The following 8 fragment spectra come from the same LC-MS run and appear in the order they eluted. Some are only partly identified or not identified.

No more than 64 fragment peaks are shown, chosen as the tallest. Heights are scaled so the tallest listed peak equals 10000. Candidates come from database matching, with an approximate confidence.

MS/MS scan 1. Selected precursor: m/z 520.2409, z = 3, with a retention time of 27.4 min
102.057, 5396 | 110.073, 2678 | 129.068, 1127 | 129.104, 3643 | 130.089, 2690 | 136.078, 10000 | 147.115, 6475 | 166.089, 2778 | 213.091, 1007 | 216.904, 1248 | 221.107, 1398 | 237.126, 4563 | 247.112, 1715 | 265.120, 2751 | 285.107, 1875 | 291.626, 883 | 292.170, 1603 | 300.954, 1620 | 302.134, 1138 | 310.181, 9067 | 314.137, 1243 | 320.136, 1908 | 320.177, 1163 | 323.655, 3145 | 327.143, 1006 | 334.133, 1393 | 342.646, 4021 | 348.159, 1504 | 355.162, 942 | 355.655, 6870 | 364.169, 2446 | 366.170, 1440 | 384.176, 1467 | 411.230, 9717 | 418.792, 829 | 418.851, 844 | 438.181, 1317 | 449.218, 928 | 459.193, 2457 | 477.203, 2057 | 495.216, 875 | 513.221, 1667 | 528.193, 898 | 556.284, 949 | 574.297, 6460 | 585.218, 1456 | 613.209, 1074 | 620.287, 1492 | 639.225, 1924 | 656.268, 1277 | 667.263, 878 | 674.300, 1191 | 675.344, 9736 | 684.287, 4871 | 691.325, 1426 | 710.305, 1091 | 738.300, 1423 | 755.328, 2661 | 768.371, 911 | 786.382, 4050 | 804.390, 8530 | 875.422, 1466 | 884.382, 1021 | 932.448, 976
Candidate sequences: {"VM(+15.99)HENGAETYTYK": "99%"}
Precursor neutral mass: 1557.701 Da
Interpreted peaks: 147.12: y1; 310.18: y2; 411.23: y3; 574.30: y4; 675.34: y5; 804.39: y6; 875.42: y7; 932.45: y8; 247.11: b2; 384.18: b3; 513.22: b4; 314.14: b5(2+); 684.29: b6; 342.65: b6(2+); 755.33: b7; 129.10: y1-18; 130.09: y1-17; 292.17: y2-18; 556.28: y4-18; 786.38: y6-18; 320.18: b3-64; 366.17: b3-18; 449.22: b4-64; 495.22: b4-18; 620.29: b6-64; 667.26: b6-17; 334.13: b6-17(2+); 691.33: b7-64; 738.30: b7-17; 129.07: int. GA; 237.13: int. TY-28; 265.12: int. TY; 285.11: int. M(+15.99)H; 438.18: int. HENG; 528.19: int. M(+15.99)HEN; 102.06: Imm-E; 110.07: Imm-H; 136.08: Imm-Y

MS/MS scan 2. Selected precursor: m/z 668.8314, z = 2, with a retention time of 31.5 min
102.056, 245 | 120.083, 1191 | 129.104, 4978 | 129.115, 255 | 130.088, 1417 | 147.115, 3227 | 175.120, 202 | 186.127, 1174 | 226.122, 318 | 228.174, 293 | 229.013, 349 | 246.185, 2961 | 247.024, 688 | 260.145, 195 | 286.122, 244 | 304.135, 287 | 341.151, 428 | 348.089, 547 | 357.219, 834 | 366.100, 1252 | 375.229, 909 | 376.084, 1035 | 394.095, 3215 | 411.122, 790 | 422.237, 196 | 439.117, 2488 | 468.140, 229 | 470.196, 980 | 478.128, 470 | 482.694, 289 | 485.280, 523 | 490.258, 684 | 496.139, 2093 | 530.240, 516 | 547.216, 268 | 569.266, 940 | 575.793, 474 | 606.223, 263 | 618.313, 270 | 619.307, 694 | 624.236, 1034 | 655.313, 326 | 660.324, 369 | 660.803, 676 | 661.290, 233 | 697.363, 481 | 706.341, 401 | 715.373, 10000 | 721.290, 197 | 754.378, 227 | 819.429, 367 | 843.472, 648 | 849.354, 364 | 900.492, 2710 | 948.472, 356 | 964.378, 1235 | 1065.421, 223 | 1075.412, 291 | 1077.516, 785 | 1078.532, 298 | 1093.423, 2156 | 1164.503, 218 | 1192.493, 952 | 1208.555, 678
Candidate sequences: {"KMEELC(+57.02)QSVGR": "90%"}
Precursor neutral mass: 1335.648 Da
Interpreted peaks: 175.12: y1; 706.34: y6; 819.43: y7; 948.47: y8; 1077.52: y9; 1208.56: y10; 260.15: b2; 660.32: parent-17(2+); 102.06: Imm-E; 129.12: Imm-R

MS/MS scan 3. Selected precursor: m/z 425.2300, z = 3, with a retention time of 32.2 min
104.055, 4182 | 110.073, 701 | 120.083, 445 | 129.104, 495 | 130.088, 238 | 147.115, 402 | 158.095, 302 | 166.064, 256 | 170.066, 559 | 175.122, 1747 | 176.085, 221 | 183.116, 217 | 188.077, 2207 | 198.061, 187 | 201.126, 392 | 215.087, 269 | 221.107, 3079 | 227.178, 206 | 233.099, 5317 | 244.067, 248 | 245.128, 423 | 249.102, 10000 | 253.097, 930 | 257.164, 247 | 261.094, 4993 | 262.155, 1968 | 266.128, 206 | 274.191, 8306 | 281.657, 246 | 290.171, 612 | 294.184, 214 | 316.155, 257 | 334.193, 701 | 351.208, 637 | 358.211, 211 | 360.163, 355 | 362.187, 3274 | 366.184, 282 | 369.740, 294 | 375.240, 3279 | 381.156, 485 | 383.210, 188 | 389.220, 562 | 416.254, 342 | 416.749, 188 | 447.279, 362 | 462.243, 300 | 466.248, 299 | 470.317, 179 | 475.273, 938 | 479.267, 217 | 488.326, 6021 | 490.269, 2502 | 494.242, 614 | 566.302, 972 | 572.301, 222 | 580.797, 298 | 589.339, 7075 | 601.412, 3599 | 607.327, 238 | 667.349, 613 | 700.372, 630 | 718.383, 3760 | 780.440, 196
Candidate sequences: {"IDHQITSQGFK": "90%"}
Precursor neutral mass: 1272.668 Da
Interpreted peaks: 147.12: y1; 294.18: y2; 351.21: y3; 479.27: y4; 566.30: y5; 667.35: y6; 780.44: y7; 580.80: y10(2+); 366.18: b3; 494.24: b4; 607.33: b5; 129.10: y1-18; 130.09: y1-17; 462.24: y4-17; 201.13: a2; 466.25: a4; 110.07: Imm-H; 120.08: Imm-F
Another precursor seems to contribute: MEVTDVR/2 at m/z 425.22, with 175.12: y1; 261.09: b2; 274.19: y2; 360.16: b3; 389.22: y3; 490.27: y4; 589.34: y5; 718.38: y6

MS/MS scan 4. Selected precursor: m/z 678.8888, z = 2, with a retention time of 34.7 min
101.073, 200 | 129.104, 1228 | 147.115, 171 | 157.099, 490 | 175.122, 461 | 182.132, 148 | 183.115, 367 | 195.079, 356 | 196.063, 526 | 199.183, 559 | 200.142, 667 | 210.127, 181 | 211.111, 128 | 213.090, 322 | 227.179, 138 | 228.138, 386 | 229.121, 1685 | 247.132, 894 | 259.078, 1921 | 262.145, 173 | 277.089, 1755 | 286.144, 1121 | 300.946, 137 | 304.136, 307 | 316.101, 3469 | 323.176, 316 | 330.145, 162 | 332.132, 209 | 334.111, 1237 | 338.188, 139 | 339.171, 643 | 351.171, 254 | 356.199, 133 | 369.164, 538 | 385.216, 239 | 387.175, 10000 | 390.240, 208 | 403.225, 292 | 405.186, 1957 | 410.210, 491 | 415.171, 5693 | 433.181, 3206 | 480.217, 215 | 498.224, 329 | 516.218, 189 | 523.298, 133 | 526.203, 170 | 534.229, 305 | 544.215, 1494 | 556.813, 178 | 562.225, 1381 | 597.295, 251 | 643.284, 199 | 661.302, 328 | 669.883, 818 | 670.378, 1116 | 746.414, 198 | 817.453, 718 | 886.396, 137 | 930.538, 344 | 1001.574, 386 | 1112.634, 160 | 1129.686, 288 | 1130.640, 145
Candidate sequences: {"QVQAIANEIKDK": "90%"}
Precursor neutral mass: 1355.763 Da
Interpreted peaks: 147.12: y1; 262.15: y2; 390.24: y3; 746.41: y6; 817.45: y7; 930.54: y8; 1001.57: y9; 228.14: b2; 356.20: b3; 129.10: y1-18; 556.81: y10-17(2+); 210.13: b2-18; 211.11: b2-17; 338.19: b3-18; 339.17: b3-17; 410.21: b4-17; 523.30: b5-17; 101.07: a1; 200.14: a2; 669.88: parent-18(2+); 670.38: parent-17(2+)

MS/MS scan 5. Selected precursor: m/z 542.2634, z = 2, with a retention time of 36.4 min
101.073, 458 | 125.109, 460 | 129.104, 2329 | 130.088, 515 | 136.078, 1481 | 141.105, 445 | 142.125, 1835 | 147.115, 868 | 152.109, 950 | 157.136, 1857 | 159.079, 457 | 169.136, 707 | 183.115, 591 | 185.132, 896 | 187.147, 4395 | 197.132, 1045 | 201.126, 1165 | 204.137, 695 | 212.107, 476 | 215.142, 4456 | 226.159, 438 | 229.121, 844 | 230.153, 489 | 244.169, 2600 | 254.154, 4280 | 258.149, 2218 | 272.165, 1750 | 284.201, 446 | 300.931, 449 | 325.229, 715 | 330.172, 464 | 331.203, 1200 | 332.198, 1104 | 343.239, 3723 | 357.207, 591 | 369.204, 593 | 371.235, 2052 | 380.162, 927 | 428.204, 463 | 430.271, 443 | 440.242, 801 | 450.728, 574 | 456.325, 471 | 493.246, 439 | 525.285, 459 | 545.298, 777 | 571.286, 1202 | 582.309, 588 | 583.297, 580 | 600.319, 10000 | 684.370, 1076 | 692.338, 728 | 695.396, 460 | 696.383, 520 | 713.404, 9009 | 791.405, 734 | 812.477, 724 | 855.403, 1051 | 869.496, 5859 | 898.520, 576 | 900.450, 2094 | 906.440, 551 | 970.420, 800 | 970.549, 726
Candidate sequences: {"IDYM(+15.99)DVSPK": "45%", "LDYM(+15.99)DVSPK": "45%"}
Leucine and isoleucine cannot be told apart here.
Precursor neutral mass: 1082.512 Da
Interpreted peaks under the best match: 147.12: y1; 244.17: y2; 331.20: y3; 430.27: y4; 545.30: y5; 692.34: y6; 855.40: y7; 428.20: y7(2+); 970.42: y8; 229.12: b2; 129.10: y1-18; 130.09: y1-17; 226.16: y2-18; 791.41: y7-64; 201.13: a2; 136.08: Imm-Y
Another precursor seems to contribute: LTGVLGPNGAGK/2 at m/z 542.32, with 204.14: y2; 215.14: b2; 272.17: b3; 332.20: y4; 371.24: b4; 600.32: y7; 713.40: y8; 812.48: y9; 869.50: y10; 970.55: y11

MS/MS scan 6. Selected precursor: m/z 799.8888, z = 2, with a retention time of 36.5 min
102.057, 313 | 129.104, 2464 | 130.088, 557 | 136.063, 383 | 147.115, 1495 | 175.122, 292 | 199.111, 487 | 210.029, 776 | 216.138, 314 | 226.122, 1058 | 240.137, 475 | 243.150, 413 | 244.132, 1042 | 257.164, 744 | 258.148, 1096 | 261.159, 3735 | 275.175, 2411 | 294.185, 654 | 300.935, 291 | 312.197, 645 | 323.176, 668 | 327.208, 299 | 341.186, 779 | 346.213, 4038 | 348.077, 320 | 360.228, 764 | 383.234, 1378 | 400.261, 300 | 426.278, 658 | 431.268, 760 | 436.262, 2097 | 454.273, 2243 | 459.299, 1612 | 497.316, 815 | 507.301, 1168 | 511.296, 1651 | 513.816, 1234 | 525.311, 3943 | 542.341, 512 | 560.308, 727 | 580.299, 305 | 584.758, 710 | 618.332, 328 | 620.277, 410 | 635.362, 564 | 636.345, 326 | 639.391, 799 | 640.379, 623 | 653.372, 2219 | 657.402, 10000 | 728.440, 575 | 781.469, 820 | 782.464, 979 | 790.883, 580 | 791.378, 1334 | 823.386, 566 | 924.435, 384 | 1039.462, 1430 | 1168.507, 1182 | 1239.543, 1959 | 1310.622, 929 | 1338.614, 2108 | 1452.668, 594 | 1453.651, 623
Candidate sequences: {"REFFNETDEAVNK": "99%"}
Precursor neutral mass: 1597.763 Da
Interpreted peaks: 147.12: y1; 261.16: y2; 360.23: y3; 431.27: y4; 560.31: y5; 580.30: b4; 823.39: b6; 924.44: b7; 1039.46: b8; 1168.51: b9; 584.76: b9(2+); 1239.54: b10; 620.28: b10(2+); 1338.61: b11; 1452.67: b12; 129.10: y1-18; 130.09: y1-17; 243.15: y2-18; 244.13: y2-17; 1310.62: a11; 790.88: parent-18(2+); 791.38: parent-17(2+); 102.06: Imm-E

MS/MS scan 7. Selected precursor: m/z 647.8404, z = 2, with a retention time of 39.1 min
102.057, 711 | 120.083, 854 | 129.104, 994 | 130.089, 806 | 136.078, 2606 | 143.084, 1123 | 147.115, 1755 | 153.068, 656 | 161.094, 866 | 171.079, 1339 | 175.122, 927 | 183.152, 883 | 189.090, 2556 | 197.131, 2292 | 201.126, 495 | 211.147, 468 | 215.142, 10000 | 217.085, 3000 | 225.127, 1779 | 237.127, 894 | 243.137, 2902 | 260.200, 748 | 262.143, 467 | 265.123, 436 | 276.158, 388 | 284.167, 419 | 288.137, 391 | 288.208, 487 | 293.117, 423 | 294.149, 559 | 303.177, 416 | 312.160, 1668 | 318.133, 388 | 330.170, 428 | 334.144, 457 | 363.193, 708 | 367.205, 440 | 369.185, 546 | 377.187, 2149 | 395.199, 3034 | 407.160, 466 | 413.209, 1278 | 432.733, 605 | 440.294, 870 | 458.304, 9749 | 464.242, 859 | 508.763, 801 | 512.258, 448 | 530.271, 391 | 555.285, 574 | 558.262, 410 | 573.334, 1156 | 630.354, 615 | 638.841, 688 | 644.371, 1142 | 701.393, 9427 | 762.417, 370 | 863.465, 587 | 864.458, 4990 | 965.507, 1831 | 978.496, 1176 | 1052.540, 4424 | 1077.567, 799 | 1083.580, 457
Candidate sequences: {"ELSTYGADPTIK": "99%"}
Precursor neutral mass: 1293.666 Da
Interpreted peaks: 147.12: y1; 260.20: y2; 458.30: y4; 573.33: y5; 644.37: y6; 701.39: y7; 864.46: y8; 432.73: y8(2+); 965.51: y9; 1052.54: y10; 243.14: b2; 330.17: b3; 129.10: y1-18; 130.09: y1-17; 440.29: y4-18; 225.13: b2-18; 312.16: b3-18; 413.21: b4-18; 102.06: a1; 215.14: a2; 161.09: int. ST-28; 171.08: int. ST-18; 189.09: int. ST; 201.13: int. LS; 237.13: int. TY-28; 265.12: int. TY; 407.16: int. YGAD; 136.08: Imm-Y

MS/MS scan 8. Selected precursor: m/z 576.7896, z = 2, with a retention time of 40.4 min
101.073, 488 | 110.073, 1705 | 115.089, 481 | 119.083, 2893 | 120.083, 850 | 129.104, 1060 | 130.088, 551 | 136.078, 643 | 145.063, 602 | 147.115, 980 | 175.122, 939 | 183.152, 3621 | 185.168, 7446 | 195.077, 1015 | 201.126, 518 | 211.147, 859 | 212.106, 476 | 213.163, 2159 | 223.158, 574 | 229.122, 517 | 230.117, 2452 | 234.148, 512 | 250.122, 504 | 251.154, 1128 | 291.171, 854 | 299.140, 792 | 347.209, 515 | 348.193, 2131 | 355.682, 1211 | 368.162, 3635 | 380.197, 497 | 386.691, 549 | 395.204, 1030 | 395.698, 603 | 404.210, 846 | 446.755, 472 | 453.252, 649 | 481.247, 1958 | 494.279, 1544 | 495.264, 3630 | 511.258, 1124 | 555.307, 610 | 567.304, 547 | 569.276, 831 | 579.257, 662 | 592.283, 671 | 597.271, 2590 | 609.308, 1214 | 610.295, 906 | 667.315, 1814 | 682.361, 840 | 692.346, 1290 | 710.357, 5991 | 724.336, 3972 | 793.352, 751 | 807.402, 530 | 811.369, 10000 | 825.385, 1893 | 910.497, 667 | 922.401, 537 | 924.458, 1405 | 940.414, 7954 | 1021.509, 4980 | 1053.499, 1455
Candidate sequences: {"VLDDTDFTAR": "99%"}
Precursor neutral mass: 1151.565 Da
Interpreted peaks: 175.12: y1; 347.21: y3; 494.28: y4; 609.31: y5; 710.36: y6; 355.68: y6(2+); 825.39: y7; 940.41: y8; 1053.50: y9; 213.16: b2; 592.28: y5-17; 692.35: y6-18; 922.40: y8-18; 185.17: a2; 120.08: Imm-F
Another precursor seems to contribute: TQTEHLPISGGDFGGSK/3 at m/z 577.63, with 147.12: y1; 230.12: b2; 234.15: y2; 291.17: y3; 348.19: y4; 495.26: y5; 597.27: b5; 610.30: y6; 667.32: y7; 724.34: y8; 811.37: y9; 924.46: y10; 1021.51: y11

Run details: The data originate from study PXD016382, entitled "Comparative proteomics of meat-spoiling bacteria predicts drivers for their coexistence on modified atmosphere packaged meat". Proteins were digested with trypsin. Acquisition: HCD on Q Exactive HF-X.